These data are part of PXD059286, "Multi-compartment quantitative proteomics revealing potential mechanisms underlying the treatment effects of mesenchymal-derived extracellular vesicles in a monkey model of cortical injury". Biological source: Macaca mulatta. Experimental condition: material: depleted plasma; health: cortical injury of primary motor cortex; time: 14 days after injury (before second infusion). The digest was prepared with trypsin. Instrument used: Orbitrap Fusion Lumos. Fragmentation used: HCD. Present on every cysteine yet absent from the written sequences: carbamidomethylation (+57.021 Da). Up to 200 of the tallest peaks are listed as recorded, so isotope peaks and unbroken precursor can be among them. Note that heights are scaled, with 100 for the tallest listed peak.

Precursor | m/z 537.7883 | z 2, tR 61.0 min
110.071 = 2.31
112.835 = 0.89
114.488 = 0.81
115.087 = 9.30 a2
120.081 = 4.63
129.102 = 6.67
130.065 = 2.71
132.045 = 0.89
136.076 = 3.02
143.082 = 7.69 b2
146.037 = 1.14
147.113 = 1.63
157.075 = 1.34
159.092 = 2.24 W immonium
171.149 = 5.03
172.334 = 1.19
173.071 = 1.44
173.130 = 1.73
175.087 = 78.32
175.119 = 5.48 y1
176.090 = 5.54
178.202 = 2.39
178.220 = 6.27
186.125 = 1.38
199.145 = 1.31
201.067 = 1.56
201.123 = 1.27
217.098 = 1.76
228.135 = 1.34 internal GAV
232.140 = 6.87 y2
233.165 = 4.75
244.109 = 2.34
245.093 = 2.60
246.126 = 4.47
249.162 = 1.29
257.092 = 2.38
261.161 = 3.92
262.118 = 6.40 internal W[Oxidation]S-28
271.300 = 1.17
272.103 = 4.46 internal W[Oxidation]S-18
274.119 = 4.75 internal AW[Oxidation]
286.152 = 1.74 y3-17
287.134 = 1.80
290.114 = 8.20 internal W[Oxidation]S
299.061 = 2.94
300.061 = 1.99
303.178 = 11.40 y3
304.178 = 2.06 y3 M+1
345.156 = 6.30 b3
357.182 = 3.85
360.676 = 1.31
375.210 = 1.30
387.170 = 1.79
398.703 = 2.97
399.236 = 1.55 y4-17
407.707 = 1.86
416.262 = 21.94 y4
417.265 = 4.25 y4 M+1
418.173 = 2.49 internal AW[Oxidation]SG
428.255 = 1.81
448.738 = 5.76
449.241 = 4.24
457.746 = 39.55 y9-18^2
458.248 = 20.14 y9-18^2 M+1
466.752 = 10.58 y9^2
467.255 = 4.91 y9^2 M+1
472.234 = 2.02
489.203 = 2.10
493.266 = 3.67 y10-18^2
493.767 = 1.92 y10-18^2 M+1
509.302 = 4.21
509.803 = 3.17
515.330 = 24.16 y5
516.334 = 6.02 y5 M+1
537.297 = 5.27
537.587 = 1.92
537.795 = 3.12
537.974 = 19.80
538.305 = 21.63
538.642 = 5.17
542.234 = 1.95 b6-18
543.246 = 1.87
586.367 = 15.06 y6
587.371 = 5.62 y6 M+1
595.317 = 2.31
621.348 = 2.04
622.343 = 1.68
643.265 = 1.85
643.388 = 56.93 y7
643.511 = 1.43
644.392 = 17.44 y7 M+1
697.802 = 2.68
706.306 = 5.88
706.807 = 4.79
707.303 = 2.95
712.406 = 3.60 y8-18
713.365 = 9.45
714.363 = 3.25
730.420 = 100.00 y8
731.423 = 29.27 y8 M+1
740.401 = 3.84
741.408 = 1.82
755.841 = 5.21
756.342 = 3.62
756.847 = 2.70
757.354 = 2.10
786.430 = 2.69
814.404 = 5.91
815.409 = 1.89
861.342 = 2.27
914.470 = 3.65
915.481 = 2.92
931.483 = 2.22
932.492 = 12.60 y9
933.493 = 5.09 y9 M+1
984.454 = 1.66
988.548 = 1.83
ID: AAW[Oxidation]SGAVLAGR
Estimated confidence: very likely, 90%
Other possibilities: -
PTMs: oxidation on W3
Precursor mass error: +0.2 ppm
Explained intensity: 58%
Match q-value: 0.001
Observed mass: 1073.562 Da